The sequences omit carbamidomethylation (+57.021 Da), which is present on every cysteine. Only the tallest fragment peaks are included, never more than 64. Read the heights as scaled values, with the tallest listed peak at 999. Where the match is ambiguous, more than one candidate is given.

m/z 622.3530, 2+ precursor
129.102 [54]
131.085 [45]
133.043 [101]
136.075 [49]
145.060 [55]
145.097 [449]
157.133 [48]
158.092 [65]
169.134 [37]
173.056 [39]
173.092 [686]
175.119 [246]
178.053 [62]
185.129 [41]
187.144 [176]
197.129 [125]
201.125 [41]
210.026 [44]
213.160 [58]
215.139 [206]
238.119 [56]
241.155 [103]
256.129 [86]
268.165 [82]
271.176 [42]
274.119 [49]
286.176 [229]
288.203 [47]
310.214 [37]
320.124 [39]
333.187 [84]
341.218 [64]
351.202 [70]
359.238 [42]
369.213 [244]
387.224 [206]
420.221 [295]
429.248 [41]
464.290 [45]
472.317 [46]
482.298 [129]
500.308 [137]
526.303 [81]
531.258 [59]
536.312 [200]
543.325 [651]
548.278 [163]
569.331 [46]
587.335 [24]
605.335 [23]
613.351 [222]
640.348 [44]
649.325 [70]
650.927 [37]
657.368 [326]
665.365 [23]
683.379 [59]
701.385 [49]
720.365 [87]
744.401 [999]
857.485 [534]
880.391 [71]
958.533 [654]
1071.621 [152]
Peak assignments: 175.119 -> y1 +R | 288.203 -> y2 +L | 359.238 -> y3 +A | 543.325 -> y5 +PS | 657.368 -> y6 +N | 744.401 -> y7 +S | 857.485 -> y8 +L | 429.248 -> y8++ | 958.533 -> y9 +T | 1071.621 -> y10 +L | 536.312 -> y10++ | 173.092 -> b2 +TA | 286.176 -> b3 +L | 387.224 -> b4 +T | 500.308 -> b5 +L | 587.335 -> b6 +S | 701.385 -> b7 +N | 158.092 -> y1-NH3 | 271.176 -> y2-NH3 | 526.303 -> y5-NH3 | 640.348 -> y6-NH3 | 268.165 -> b3-H2O | 369.213 -> b4-H2O | 482.298 -> b5-H2O | 569.331 -> b6-H2O | 683.379 -> b7-H2O | 145.097 -> a2 | 472.317 -> a5 | 613.351 -> precursor-H2O++ | 157.133 -> int AL-CO | 185.129 -> int AL | 187.144 -> int LT-CO | 197.129 -> int LT-H2O | 201.125 -> int LS | 215.139 -> int LT | 238.119 -> int PSA-H2O | 256.129 -> int PSA
Possible sequences:
* TALTLSNPSALR, firm
Precursor mass error: -1.4 ppm
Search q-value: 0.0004
Order not shown by the fragments: T1-A2, P8-S9

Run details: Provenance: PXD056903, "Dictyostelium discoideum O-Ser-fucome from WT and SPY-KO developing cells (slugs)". Species: Dictyostelium discoideum. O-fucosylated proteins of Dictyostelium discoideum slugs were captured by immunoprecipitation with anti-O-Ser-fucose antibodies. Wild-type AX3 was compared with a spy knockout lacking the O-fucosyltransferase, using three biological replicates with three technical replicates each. Experimental condition: strain: AX3; genotype: wild type; treatment: immunoprecipitation with anti-O-Ser-fucose antibody; extract: anti-FOS immunoprecipitate. The proteins underwent trypsin digestion. Instrument used: Q Exactive Plus. Fragmentation used: HCD.